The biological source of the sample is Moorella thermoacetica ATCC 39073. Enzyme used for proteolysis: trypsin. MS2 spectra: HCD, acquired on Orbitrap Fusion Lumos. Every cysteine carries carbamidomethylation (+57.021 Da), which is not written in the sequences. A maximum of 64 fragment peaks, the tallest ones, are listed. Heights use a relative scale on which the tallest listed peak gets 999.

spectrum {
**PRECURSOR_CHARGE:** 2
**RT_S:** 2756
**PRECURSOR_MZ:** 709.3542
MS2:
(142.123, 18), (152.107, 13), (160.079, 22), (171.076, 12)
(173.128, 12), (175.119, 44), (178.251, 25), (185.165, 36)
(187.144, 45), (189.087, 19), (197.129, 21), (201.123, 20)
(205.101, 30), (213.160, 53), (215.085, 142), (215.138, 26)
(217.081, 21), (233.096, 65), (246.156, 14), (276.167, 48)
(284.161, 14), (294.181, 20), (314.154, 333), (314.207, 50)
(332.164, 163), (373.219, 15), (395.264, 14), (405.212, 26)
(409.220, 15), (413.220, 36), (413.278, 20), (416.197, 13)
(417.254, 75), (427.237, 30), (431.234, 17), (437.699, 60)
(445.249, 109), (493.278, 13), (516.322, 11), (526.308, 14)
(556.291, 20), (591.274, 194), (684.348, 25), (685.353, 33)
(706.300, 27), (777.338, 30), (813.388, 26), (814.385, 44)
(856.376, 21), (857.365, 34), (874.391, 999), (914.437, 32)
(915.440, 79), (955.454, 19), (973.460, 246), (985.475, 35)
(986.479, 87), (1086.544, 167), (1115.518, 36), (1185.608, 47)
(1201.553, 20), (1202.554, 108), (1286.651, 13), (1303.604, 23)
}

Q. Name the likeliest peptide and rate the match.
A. {"(+42.01)-FAAVIPACNEAGR": "90%"}

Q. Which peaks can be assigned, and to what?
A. 175.119 y1; 185.165 int VI-CO; 213.160 int VI; 314.154 b3-H2O; 332.164 b3; 413.220 b4-H2O; 431.234 b4; 437.699 y8++; 526.308 b5-H2O; 706.300 y6; 777.338 y7; 856.376 y8-H2O; 857.365 y8-NH3; 874.391 y8; 986.479 b9; 1086.544 y10; 1115.518 b10
Probably co-isolated: LTSEATEQFYAR, charge 2, m/z 708.34; its peaks: 246.156 y2; 409.220 y3; 556.291 y4; 684.348 y5; 1201.553 y10